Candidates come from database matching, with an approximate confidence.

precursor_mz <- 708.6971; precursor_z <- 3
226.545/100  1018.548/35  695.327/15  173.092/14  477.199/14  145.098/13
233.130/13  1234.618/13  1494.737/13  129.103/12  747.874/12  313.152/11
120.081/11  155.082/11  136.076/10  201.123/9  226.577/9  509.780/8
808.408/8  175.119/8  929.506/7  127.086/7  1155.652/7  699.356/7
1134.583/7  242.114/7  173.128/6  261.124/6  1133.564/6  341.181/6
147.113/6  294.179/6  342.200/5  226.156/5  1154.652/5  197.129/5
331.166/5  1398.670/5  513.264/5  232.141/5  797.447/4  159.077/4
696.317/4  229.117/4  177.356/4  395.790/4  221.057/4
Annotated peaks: 1018.548: y8 | 695.327: y5 | 173.092: b2 | 477.199: int PYTD | 145.098: a2 | 233.130: int PY-28 | 1234.618: y10 | 1494.737: y12 | 747.874: y12^2 | 313.152: b4-18 | 155.082: b2-18 | 136.076: Y immonium | 201.123: int VT | 509.780: y8^2 | 808.408: y6 | 175.119: y1 | 242.114: b3-18 | 173.128: int VT-28 | 261.124: int PY | 1133.564: y9 | 197.129: int VP | 331.166: b4 | 513.264: b6-18 | 232.141: y2 | 159.077: int AS
Interpretation: TASAVTVPYTDPLIYYHGR
Probability: 99%
Alternatives: none found
Modified residues: none; Elemental formula: C98H146N24O29; Precursor error: +0.3 ppm; Bond coverage: 10 of 18; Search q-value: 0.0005; Residues whose order the peaks leave open: T1-A2, S3-A4, V5-V7, P8-Y9, P12-L13, Y15-H17

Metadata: Taxonomy: Fomitopsis pinicola. Digestion was done with trypsin. The mass spectrometer was Orbitrap Exploris 480.